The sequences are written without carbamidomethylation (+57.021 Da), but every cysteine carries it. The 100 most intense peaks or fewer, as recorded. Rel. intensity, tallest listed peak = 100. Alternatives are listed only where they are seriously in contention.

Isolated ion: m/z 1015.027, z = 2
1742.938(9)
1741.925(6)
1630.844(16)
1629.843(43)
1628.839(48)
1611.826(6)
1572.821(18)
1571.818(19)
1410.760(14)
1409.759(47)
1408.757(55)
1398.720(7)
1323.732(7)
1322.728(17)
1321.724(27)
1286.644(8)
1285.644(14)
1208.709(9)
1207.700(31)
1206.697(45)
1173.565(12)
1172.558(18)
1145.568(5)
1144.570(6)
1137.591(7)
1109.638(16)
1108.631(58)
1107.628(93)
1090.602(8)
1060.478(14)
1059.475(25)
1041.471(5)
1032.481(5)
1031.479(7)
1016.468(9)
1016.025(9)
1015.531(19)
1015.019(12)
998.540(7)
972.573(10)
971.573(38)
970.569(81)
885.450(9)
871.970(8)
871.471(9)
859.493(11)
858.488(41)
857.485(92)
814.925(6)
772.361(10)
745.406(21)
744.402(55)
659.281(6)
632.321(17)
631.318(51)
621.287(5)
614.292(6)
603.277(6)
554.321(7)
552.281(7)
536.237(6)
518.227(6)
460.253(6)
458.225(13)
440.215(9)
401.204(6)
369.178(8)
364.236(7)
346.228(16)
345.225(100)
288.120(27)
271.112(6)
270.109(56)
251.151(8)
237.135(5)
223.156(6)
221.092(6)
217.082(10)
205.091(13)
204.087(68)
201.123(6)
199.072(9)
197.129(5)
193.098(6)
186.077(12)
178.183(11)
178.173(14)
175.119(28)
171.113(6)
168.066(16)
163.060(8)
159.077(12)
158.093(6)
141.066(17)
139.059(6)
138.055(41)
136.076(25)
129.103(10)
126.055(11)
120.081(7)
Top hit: ASELGYSDVHLLLGNDGLR
Match confidence: 0.99
Elemental formula: C88H141N25O30 | Calculated mass: 2028.0276 Da | Explained intensity: 83% | Order taken from the database: A1-S2, G14-N15, G17-L18
Matched peaks: 136.076: immonium Y; 141.066: b2-H2O; 158.093: y1-NH3; 159.077: b2; 171.113: int. LG; 175.119: y1; 193.098: int. GY-CO; 199.072: int. SE-H2O; 217.082: int. SE; 221.092: int. GY; 223.156: int. HL-CO; 237.135: int. VH; 251.151: int. HL; 270.109: b3-H2O; 271.112: b3-H2O iso1; 288.120: b3; 345.225: y3; 346.228: y3 iso1; 364.236: int. HLL; 401.204: b4; 440.215: b5-H2O; 458.225: b5; 460.253: y4; 554.321: y10(2+); 603.277: b6-H2O; 614.292: y6-NH3; 621.287: b6; 631.318: y6; 632.321: y6 iso1; 744.402: y7; 745.406: y7 iso1; 814.925: y15(2+); 857.485: y8; 858.488: y8 iso1; 859.493: y8 iso2; 871.471: y16(2+); 871.970: y16(2+) iso1; 970.569: y9; 971.573: y9 iso1; 972.573: y9 iso2; 1015.019: precursor(2+); 1031.479: a10; 1032.481: a10 iso1; 1041.471: b10-H2O; 1059.475: b10; 1060.478: b10 iso1; 1090.602: y10-NH3; 1107.628: y10; 1108.631: y10 iso1; 1109.638: y10 iso2; 1144.570: a11; 1145.568: a11 iso1; 1172.558: b11; 1173.565: b11 iso1; 1206.697: y11; 1207.700: y11 iso1; 1208.709: y11 iso2; 1285.644: b12; 1286.644: b12 iso1; 1321.724: y12; 1322.728: y12 iso1; 1323.732: y12 iso2; 1398.720: b13; 1408.757: y13; 1409.759: y13 iso1; 1410.760: y13 iso2; 1571.818: y14; 1572.821: y14 iso1; 1611.826: y15-NH3; 1628.839: y15; 1629.843: y15 iso1; 1630.844: y15 iso2; 1741.925: y16; 1742.938: y16 iso1

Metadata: The digesting enzyme was trypsin. The mass spectrometer used was Orbitrap Fusion Lumos, with HCD as the fragmentation method.